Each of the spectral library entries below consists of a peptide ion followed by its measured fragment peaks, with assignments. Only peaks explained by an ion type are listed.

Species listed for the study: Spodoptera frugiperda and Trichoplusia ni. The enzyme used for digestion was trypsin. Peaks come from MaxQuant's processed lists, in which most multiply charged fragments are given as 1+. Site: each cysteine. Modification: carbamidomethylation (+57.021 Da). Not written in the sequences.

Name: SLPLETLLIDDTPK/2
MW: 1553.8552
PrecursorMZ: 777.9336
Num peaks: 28
129.102 33 y1-H2O
130.086 19 y1-NH3
147.113 37 y1
173.129 100 a2
183.114 9 b2-H2O
201.123 40 b2
226.155 14 y2-H2O
244.166 67 y2
298.177 12 b3
326.171 12 int(LET-H2O)
340.186 67 int(PLE)
344.184 9 int(LET)
345.214 27 y3
441.234 41 int(PLET)
457.269 10 int(LETL)
460.240 25 y4
554.317 12 int(PLETL)
575.267 35 y5
667.406 17 int(PLETLL)
688.352 52 y6
801.440 61 y7
914.517 23 y8
997.557 8 y9-H2O
1015.570 55 y9
1126.594 15 y10-H2O
1144.609 78 y10
1257.694 30 y11
1354.750 20 y12
How sure: 99%

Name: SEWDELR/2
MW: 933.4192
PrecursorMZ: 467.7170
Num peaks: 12
112.087 9 Imm-R-NH3
158.092 19 y1-NH3
175.119 100 y1
189.087 8 a2
199.071 5 b2-H2O
217.081 7 b2
288.203 16 y2
417.247 27 y3
514.261 11 y4-H2O
532.273 52 y4
718.345 8 y5
847.394 60 y6
How sure: 99%

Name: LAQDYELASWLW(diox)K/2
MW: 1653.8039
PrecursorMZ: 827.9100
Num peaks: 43
129.102 47 y1-H2O
130.087 26 y1-NH3
136.076 100 Imm-Y
147.113 43 y1
157.134 69 a2
159.092 22 Imm-W
185.129 61 b2
200.102 27 int(AQ)
215.139 17 int(EL-CO)
216.099 14 int(QD-CO)
225.123 8 int(EL-H2O)
243.134 10 int(EL)
244.093 57 int(QD)
251.103 22 int(DY-CO)
274.119 23 int(SW)
279.097 19 int(DY)
293.113 28 int(YE)
313.188 12 b3
315.130 38 int(AQD)
327.143 9 int(ASW-H2O)
332.158 14 int(LW(diox))
345.156 12 int(ASW)
348.155 53 y2-NH3
365.182 77 y2
387.200 9 int(SWL)
390.128 18 int(DYE-H2O)
406.199 10 int(YEL)
407.155 12 int(QDY)
408.139 24 int(DYE)
428.216 14 b4
458.239 11 int(LASW)
478.266 63 y3
521.227 9 int(DYEL)
664.346 60 y4
720.323 7 b6
726.843 10 y11-H2O++
751.378 80 y5
822.416 78 y6
935.498 64 y7
1046.536 12 y8-H2O
1064.547 41 y8
1227.602 33 y9
1342.635 29 y10
How sure: 90%

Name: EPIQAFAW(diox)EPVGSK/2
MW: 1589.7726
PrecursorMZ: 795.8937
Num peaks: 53
117.066 4 int(GS-CO)
120.081 22 Imm-F
127.051 7 int(GS-H2O)
129.103 18 y1-H2O
130.087 12 y1-NH3
145.061 8 int(GS)
147.113 22 y1
169.134 12 int(PV-CO)
172.108 6 int(QA-CO)
183.149 17 int(PI-CO)
191.118 4 int(AF-CO)
197.129 11 int(PV)
199.108 23 a2
200.103 10 int(QA)
209.092 32 b2-H2O
211.144 7 int(PI)
214.155 10 int(IQ-CO)
216.135 3 y2-H2O
219.113 6 int(AF)
227.103 13 b2
234.145 10 y2
242.150 48 int(IQ)
254.149 8 int(PVG)
291.166 53 y3
313.187 10 int(IQA)
322.175 15 b3-H2O
339.203 37 int(PIQ)
341.183 11 int(PVGS)
348.119 11 int(W(diox)E)
390.235 5 y4
410.241 3 int(PIQA)
419.156 11 int(AW(diox)E)
437.183 8 int(FAW(diox))
445.171 4 int(W(diox)EP)
450.235 34 b4-H2O
468.249 4 b4
469.279 10 y5-H2O
487.288 100 y5
508.217 3 int(AFAW(diox))
521.272 33 b5-H2O
566.225 9 int(FAW(diox)E)
598.323 11 y6-H2O
616.331 8 y6
817.372 12 y7-NH3
834.398 16 y7
905.436 32 y8
1034.493 3 y9-H2O
1052.505 38 y9
1123.543 32 y10
1233.590 11 y11-H2O
1234.576 15 y11-NH3
1251.601 8 y11
1364.684 4 y12
How sure: 90%